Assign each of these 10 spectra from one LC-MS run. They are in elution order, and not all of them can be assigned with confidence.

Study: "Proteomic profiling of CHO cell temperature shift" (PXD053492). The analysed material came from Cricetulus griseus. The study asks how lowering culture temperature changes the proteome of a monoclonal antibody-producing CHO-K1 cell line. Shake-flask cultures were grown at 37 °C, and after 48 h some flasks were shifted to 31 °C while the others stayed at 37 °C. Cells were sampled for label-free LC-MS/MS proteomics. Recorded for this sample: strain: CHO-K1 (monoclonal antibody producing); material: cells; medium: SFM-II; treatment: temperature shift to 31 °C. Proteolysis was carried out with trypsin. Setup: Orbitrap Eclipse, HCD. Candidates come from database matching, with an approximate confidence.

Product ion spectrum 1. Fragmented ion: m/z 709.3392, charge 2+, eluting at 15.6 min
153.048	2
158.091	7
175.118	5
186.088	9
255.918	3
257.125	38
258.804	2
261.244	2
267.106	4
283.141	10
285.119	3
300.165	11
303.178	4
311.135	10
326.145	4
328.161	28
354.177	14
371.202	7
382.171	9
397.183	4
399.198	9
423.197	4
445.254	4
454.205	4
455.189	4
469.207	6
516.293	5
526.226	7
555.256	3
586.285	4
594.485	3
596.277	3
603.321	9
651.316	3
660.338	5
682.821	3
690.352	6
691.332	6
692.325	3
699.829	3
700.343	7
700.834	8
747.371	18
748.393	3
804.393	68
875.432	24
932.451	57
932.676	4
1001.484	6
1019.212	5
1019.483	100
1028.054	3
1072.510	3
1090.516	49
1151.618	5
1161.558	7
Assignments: 175.118 (y1) | 303.178 (y3) | 445.254 (y5) | 516.293 (y6) | 603.321 (y7) | 690.352 (y8) | 747.371 (y9) | 804.393 (y10) | 875.432 (y11) | 932.451 (y12) | 1019.483 (y13) | 1090.516 (y14) | 1161.558 (y15) | 257.125 (b3) | 328.161 (b4) | 399.198 (b5) | 158.091 (y1-NH3) | 586.285 (y7-NH3) | 1001.484 (y13-H2O) | 1072.510 (y14-H2O) | 311.135 (b4-NH3) | 382.171 (b5-NH3) | 469.207 (b6-NH3) | 526.226 (b7-NH3) | 596.277 (b8-H2O) | 300.165 (a4) | 371.202 (a5) | 700.343 (parent-H2O(2+)) | 700.834 (parent-NH3(2+)) | 186.088 (internal AN)
Interpretation: AANAASGAGGSSAAAGAR
Confidence: very strong, 99%
Modified residues: none | Elemental formula: C54H92N22O23

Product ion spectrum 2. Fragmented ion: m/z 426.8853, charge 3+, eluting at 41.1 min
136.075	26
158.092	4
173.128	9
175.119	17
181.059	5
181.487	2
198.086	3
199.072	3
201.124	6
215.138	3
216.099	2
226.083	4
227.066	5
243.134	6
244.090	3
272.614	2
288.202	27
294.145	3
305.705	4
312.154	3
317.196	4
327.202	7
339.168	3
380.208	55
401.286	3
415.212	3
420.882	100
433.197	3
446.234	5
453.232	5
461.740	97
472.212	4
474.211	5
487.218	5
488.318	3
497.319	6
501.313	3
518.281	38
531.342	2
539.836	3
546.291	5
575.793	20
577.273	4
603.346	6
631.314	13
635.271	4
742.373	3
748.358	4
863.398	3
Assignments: 175.119 (y1) | 288.202 (y2) | 546.291 (y4) | 380.208 (y6(2+)) | 461.740 (y7(2+)) | 518.281 (y8(2+)) | 575.793 (y9(2+)) | 244.090 (b2) | 158.092 (y1-NH3) | 742.373 (y6-NH3) | 453.232 (y7-NH3(2+)) | 226.083 (b2-H2O) | 227.066 (b2-NH3) | 339.168 (b3-H2O) | 487.218 (b8-H2O(2+)) | 216.099 (a2) | 420.882 (parent-H2O(3+)) | 215.138 (internal EL-CO) | 243.134 (internal EL) | 472.212 (internal GREE) | 136.075 (imm Y)
Interpretation: QDIYGREELR
Confidence: very strong, 99%
Modified residues: none | Elemental formula: C54H87N17O19

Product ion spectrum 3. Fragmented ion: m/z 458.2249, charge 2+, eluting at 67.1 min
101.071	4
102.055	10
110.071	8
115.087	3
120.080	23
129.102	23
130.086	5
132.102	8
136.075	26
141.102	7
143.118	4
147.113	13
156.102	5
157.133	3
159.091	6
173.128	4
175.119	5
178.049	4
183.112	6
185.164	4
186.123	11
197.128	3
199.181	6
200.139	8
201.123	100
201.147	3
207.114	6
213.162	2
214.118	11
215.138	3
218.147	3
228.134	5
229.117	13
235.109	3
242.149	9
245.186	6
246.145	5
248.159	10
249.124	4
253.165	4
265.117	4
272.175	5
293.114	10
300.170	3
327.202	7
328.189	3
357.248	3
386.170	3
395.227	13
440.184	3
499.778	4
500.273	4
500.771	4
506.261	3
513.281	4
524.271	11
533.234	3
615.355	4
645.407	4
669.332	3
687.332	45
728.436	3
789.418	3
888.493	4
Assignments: 147.113 (y1) | 248.159 (y2) | 395.227 (y3) | 524.271 (y4) | 687.332 (y5) | 229.117 (b2) | 129.102 (y1-H2O) | 130.086 (y1-NH3) | 506.261 (y4-H2O) | 201.123 (a2) | 249.124 (internal FT) | 265.117 (internal YE-CO) | 293.114 (internal YE) | 102.055 (imm E) | 120.080 (imm F) | 136.075 (imm Y)
Interpretation: DIYEFTK
Confidence: very strong, 99%
Modified residues: none | Elemental formula: C43H62N8O14

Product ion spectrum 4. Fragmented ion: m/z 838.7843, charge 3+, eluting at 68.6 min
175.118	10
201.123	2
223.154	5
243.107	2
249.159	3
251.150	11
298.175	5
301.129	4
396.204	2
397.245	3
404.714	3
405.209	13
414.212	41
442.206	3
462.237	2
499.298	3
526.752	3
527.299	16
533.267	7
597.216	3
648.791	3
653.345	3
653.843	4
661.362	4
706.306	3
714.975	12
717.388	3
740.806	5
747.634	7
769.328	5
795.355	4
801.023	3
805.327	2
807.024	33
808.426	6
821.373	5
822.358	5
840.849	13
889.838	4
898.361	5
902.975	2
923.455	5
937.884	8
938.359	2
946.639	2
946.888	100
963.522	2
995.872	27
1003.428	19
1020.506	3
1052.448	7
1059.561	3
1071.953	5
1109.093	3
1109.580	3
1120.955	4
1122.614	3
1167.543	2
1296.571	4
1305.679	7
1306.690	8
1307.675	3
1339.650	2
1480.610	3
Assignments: 717.388 (y7) | 1305.679 (y13) | 653.345 (y13(2+)) | 298.175 (b3) | 397.245 (b4) | 963.522 (b10-H2O) | 653.843 (y13(2+) isotope) | 1306.690 (y13 isotope)
Interpretation: TPVVQNAASIVQPSPAHVGQQGLSK as its M+1 isotope
Confidence: very weak, 15%
Could also be: TPVVQNAASIVQ(+0.98)PSPAHVGQQGLSK (very weak, 10%); other (moderate, 75%)

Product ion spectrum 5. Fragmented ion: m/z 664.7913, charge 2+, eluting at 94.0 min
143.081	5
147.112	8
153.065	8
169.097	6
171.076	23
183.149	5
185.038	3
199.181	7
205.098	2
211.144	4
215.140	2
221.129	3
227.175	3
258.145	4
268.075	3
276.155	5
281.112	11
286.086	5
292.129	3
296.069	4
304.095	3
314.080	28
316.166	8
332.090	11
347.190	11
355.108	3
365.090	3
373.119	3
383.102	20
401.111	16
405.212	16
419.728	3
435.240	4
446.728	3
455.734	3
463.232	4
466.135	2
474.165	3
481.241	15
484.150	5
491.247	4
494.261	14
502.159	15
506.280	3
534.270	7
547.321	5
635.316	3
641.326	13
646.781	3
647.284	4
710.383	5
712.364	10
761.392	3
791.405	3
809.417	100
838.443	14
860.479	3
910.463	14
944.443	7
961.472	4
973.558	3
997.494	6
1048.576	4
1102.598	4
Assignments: 147.112 (y1) | 276.155 (y2) | 347.190 (y3) | 494.261 (y4) | 641.326 (y5) | 712.364 (y6) | 809.417 (y7) | 405.212 (y7(2+)) | 910.463 (y8) | 455.734 (y8(2+)) | 997.494 (y9) | 332.090 (b3) | 258.145 (y2-H2O) | 791.405 (y7-H2O) | 446.728 (y8-H2O(2+)) | 314.080 (b3-H2O) | 401.111 (b4-H2O) | 502.159 (b5-H2O) | 304.095 (a3) | 169.097 (internal PA) | 316.166 (internal PAF) | 463.232 (internal PAFF) | 534.270 (internal PAFFA)
Interpretation: C(+39.99)STSTPAFFAEK
Confidence: moderate, 70%
Could also be: other (very weak, 30%)

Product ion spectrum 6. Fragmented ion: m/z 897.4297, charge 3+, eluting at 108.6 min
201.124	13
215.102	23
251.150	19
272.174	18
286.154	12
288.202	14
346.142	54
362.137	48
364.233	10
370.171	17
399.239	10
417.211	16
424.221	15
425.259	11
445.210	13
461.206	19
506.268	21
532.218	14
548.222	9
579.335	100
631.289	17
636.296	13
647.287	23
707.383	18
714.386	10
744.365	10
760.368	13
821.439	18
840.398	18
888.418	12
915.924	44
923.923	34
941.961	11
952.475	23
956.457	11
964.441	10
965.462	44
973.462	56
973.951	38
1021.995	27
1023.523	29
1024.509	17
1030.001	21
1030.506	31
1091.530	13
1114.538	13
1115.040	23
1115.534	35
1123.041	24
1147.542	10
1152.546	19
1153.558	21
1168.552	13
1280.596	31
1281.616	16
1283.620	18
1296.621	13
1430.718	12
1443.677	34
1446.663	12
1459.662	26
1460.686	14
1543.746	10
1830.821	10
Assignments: none made
Interpretation: none found

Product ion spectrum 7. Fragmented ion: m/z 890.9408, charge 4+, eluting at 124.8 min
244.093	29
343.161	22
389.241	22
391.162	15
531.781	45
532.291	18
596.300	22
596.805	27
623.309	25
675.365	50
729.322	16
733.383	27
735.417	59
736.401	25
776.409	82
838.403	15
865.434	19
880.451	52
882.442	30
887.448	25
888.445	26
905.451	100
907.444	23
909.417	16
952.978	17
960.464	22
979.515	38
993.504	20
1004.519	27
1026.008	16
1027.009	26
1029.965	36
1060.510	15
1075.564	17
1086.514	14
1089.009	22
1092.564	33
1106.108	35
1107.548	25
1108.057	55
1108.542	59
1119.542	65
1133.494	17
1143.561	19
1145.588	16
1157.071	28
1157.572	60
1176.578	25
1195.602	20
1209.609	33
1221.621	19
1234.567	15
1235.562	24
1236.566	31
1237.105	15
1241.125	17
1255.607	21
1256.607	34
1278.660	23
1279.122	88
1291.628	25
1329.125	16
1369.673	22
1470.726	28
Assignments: 389.241 (y3) | 675.365 (y6) | 776.409 (y7) | 905.451 (y8) | 1004.519 (y9) | 1119.542 (y10) | 733.383 (b7) | 880.451 (b8) | 979.515 (b9) | 1209.609 (b11) | 1026.008 (b18(2+)) | 1107.548 (b19(2+)) | 1157.071 (b20(2+)) | 887.448 (y8-H2O) | 391.162 (b4-H2O) | 531.781 (b10-H2O(2+)) | 596.300 (b11-H2O(2+)) | 343.161 (internal VQD) | 596.805 (b11-H2O(2+) isotope) | 888.445 (y8-H2O isotope) | 1108.057 (b19(2+) isotope) | 1157.572 (b20(2+) isotope)
Interpretation: SASYKPVFVTEITDDLHFYVQDVETGTQLEK as its M+1 isotope
Confidence: strong, 90%
Modified residues: none | Elemental formula: C161H243N37O54

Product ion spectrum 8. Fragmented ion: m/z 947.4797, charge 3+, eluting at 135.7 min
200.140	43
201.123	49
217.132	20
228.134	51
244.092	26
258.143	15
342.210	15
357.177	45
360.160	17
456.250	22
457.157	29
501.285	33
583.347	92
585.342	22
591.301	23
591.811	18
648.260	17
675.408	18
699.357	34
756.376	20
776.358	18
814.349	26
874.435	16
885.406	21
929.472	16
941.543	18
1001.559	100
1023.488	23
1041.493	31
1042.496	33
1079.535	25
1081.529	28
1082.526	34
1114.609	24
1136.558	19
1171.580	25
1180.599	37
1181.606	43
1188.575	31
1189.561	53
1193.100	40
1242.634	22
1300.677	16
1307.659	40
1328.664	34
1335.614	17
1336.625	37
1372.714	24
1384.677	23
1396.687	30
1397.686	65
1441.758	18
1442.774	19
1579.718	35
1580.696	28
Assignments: 675.408 (y6) | 1001.559 (y9) | 501.285 (y9(2+)) | 1079.535 (y18(2+)) | 1136.558 (y19(2+)) | 1193.100 (y20(2+)) | 1242.634 (y21(2+)) | 228.134 (b2) | 357.177 (b3) | 456.250 (b4) | 258.143 (y2-NH3) | 1188.575 (b10-NH3) | 200.140 (a2)
Interpretation: NLEVLNFFNNQIEELPTQISSLQK and a sodium ion in place of a proton (+21.982 Da), position not fixed by the fragments
Confidence: weak, 40%
Could also be: other (weak, 60%)

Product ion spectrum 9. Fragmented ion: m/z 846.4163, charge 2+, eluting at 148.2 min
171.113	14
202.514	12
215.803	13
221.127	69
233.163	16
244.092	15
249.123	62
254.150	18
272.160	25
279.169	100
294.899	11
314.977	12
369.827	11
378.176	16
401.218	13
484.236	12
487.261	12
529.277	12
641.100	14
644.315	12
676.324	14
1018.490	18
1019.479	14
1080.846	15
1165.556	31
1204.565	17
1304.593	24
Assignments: 279.169 (y2) | 171.113 (b2) | 272.160 (b3) | 676.324 (b6) | 1018.490 (b9) | 1165.556 (b10) | 254.150 (b3-H2O) | 401.218 (b4-H2O) | 529.277 (b5-H2O) | 221.127 (internal TF-CO) | 244.092 (internal EN) | 249.123 (internal TF)
Interpretation: GLTFQEVENFFTFL
Confidence: strong, 90%
Modified residues: none | Elemental formula: C82H114N16O23

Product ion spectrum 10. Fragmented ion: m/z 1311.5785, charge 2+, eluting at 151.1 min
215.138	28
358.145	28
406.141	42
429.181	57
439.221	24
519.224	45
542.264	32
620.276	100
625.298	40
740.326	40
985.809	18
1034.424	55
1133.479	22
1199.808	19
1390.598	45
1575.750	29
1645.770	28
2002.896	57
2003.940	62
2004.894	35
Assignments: 439.221 (y3) | 625.298 (y4) | 740.326 (y5) | 1034.424 (y7) | 1133.479 (y8) | 1390.598 (y10) | 1645.770 (y13) | 2002.896 (y16) | 406.141 (b3) | 519.224 (b4) | 620.276 (b5) | 215.138 (internal IT) | 358.145 (internal PME) | 429.181 (internal PMEA) | 542.264 (internal PMEAL)
Interpretation: C(+39.99)VYITPMEALAEQVYMDWYEK
Confidence: moderate, 70%
Could also be: other (very weak, 30%)